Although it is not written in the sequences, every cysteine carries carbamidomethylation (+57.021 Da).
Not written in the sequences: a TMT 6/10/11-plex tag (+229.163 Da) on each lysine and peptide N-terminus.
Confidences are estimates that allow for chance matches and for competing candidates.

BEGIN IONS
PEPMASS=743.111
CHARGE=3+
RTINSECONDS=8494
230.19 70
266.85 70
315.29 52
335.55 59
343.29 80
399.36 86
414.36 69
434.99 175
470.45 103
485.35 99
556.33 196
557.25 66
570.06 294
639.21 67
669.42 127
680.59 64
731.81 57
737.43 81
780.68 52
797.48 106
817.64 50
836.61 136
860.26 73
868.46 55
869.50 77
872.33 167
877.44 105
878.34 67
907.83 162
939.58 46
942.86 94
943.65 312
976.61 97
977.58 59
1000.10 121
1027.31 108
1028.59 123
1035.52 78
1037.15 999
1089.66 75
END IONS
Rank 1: LAAALQAAQALVSEEKR [99%]
Modifications: only the fixed ones | Cleavages seen: 13 of 16 | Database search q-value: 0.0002 | Source protein: Eukaryotic translation initiation factor 3 subunit E (PAPYR_4895, A0ABQ8UM88) | Organism: Paratrimastix pyriformis | Precursor neutral mass: 2226.311 Da
Fragment ions:
266.85	y2^2+
877.44	y5
976.61	y6
1089.66	y7
680.59	y10^2+
836.61	y13^2+
872.33	y14^2+
907.83	y15^2+
942.86	y16^2+
343.29	b1
414.36	b2
485.35	b3
556.33	b4
669.42	b5
797.48	b6
399.36	b6^2+
868.46	b7
434.99	b7^2+
939.58	b8
470.45	b8^2+
570.06	b10^2+
1027.31	b16^2+
315.29	a1
737.43	prec-H2O^3+
557.25	b4 M+1
878.34	y5 M+1
977.58	y6 M+1

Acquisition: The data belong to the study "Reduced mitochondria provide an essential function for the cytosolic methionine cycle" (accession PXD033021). Species: Paratrimastix pyriformis. The sample: material: cells; tmt channels: differential centrifugation subcellular fractions (LOPIT). The digesting enzyme was trypsin. Precursors were fragmented using CID; instrument: Orbitrap Fusion. MS2 resolution: low (0.5 m/z tolerance).